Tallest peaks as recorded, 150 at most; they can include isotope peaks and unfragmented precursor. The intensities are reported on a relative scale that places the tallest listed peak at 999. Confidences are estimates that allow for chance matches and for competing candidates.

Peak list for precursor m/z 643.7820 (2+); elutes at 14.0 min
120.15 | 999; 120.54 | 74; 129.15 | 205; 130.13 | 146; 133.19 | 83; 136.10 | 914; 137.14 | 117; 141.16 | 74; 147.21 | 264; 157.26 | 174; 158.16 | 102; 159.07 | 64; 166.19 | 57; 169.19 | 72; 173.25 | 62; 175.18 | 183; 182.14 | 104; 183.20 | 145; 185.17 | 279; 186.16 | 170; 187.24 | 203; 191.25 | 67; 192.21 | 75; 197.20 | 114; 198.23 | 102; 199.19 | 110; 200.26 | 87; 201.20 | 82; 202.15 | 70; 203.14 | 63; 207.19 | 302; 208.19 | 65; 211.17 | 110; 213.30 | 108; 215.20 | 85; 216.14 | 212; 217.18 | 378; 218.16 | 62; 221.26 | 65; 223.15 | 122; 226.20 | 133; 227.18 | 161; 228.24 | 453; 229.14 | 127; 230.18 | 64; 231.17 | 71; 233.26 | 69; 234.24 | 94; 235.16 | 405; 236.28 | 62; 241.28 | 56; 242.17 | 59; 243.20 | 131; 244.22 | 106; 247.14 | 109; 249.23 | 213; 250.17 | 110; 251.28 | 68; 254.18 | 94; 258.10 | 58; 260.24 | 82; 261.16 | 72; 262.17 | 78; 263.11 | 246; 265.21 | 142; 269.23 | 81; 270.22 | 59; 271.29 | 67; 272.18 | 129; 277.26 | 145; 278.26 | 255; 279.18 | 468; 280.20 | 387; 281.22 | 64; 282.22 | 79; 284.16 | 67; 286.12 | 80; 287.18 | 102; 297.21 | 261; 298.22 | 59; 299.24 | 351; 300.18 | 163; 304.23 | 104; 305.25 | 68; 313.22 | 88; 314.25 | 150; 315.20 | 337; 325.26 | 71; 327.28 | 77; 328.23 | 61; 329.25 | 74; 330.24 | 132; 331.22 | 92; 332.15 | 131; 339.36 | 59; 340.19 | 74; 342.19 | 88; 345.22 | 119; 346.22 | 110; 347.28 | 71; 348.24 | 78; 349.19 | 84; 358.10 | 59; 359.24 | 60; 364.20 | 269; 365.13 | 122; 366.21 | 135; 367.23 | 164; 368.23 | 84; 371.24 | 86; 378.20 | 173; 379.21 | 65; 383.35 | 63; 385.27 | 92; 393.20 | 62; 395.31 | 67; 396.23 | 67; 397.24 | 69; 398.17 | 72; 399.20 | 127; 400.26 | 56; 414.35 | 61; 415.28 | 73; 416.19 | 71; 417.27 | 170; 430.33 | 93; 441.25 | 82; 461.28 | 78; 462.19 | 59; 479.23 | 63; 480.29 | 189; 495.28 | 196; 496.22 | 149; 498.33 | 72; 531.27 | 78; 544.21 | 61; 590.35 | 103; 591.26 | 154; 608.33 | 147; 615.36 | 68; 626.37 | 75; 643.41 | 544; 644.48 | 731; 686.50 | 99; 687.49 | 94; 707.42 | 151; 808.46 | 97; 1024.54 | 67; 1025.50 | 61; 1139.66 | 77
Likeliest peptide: FDDTTVQSDMK (0.99)
Modified residues: none
Elemental formula: C53H83N13O22S
Matched intensity: 12%
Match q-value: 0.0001
Species: Apis mellifera
Neutral mass: 1285.549 Da
Fragment annotation:
  129.15 y1-H2O+
  147.21 y1+
  235.16 a2+
  260.24 y2-H2O+
  263.11 b2+
  278.26 y2+
  378.20 b3+
  393.20 y3+
  461.28 b4-H2O+
  479.23 b4+
  480.29 y4+
  608.33 y5+
  707.42 y6+
  808.46 y7+
  1024.54 y9+
  1139.66 y10+

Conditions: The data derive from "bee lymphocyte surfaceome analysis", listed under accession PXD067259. The sample was taken from Apis mellifera. The sample: material: hemocytes; extract: cell-surface tryptic shaving peptides. The enzyme used for digestion was trypsin. Fragmentation was carried out by HCD, with Orbitrap Exploris 240 as the instrument. The fragment scans are low resolution (about ±0.5 m/z).